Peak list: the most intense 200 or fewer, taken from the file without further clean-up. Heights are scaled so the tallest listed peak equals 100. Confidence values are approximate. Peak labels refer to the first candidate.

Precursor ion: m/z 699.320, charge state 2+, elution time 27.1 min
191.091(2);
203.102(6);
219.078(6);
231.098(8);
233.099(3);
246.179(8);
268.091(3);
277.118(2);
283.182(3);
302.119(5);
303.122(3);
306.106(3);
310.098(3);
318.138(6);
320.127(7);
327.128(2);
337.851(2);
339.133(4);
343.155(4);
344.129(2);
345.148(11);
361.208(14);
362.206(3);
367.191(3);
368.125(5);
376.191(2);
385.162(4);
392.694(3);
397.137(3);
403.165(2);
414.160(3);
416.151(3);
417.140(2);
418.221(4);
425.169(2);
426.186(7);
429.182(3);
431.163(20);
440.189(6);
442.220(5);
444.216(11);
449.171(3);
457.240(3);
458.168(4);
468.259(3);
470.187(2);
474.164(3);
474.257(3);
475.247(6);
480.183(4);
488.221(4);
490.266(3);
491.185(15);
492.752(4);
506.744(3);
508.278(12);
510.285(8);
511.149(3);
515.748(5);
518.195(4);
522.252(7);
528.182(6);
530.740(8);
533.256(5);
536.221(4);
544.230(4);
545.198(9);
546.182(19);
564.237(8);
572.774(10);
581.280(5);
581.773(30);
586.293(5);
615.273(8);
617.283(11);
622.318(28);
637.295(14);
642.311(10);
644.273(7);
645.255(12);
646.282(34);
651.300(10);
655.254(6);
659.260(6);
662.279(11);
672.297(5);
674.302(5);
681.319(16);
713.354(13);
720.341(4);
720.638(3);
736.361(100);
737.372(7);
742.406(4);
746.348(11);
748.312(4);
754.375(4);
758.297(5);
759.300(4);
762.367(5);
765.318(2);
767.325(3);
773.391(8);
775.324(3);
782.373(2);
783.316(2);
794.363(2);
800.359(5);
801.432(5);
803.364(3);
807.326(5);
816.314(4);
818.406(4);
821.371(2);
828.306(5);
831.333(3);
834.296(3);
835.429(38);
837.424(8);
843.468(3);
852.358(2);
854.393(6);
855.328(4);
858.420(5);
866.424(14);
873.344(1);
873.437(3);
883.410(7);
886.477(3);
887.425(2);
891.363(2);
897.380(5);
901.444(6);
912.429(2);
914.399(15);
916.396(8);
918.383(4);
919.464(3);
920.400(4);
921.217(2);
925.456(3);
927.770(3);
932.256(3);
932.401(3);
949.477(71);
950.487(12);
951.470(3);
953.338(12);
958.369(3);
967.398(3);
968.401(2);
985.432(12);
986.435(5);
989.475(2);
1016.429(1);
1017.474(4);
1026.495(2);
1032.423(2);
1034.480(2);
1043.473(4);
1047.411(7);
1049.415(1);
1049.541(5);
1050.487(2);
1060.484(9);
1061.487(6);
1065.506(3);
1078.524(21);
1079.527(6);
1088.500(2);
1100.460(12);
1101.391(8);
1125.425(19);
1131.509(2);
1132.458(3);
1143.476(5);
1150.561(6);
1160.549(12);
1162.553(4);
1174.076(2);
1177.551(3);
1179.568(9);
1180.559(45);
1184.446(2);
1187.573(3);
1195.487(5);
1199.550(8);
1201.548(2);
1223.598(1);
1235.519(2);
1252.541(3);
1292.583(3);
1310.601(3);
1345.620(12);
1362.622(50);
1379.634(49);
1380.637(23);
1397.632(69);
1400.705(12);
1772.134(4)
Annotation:
y2 246.179
y3 361.208
y4 508.278
y5 622.318
y6 736.361
y7 835.429
y7++ 418.221
y8 949.477
y8++ 475.247
y9 1078.524
y10 1179.568
y11 1310.601
b2 219.078
b3 320.127
b4 449.171
b6 662.279
y4-H2O 490.266
y7-NH3 818.406
y9-H2O 1060.484
y10-NH3 1162.553
y10-H2O++ 581.280
y10-NH3++ 581.773
y11-H2O 1292.583
b3-H2O 302.119
b4-H2O 431.163
b5-H2O 545.198
b5-NH3 546.182
b6-H2O 644.273
b6-NH3 645.255
b8-NH3 873.344
prec 1397.632
int. NNFD 491.185
y8 iso1 950.487
y9-H2O iso1 1061.487
y9 iso1 1079.527
Peptide candidates:
* SMTENVNNFDVK (0.99)
Modifications: none
Share of listed intensity explained: 37%
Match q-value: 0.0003
Observed mass: 1396.625 Da
Specificity: one end was not made by the enzyme

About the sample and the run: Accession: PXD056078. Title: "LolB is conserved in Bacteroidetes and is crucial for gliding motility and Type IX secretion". In terms of species, the sample is from Flavobacterium johnsoniae. For digestion, trypsin was used. The experiment used timsTOF Pro as its mass spectrometer.